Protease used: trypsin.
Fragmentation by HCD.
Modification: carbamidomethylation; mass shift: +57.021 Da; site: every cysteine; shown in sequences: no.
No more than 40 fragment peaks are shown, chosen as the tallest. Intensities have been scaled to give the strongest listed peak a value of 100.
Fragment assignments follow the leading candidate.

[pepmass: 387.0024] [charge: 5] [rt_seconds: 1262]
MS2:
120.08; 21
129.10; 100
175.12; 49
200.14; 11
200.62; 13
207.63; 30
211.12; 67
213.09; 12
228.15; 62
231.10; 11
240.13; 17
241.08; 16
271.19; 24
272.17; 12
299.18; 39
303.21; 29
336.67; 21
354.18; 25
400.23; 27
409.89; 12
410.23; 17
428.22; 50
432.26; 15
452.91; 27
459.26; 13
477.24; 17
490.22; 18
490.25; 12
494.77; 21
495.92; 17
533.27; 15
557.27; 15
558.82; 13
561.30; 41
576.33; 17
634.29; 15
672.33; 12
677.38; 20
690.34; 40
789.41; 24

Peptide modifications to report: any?
Yes (deamidation on Q14).

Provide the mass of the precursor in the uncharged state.
1929.976 Da, from (m/z − 1.00728) × 5.

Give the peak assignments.
ion	m/z
y1 +R	175.12
y2 +K	303.21
y3 +Q[Deamidated]	432.26
y4 +E	561.30
y5 +E	690.34
y6 +V	789.41
y7++ +K	459.26
y8++ +A	494.77
y9++ +K	558.82
b2 +AR	228.15
b3 +A	299.18
b4 +E	428.22
b5 +E	557.27
y5-H2O	672.33
y5-H2O++	336.67
b2-NH3	211.12
a3	271.19
a4	400.23
internal KA	200.14

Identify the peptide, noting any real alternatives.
{"ARAEEEEKAKVEEQ[Deamidated]KR": "almost certain, 99%"}

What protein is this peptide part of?
Caldesmon (CALD1, Q05682), residues 373 to 388.

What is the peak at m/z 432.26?
Ion y3 is the peak at m/z 432.26: the last 3 residues (QKR), charge 1+.

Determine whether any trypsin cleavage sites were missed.
4 missed, following R2, K8, K10 and K15.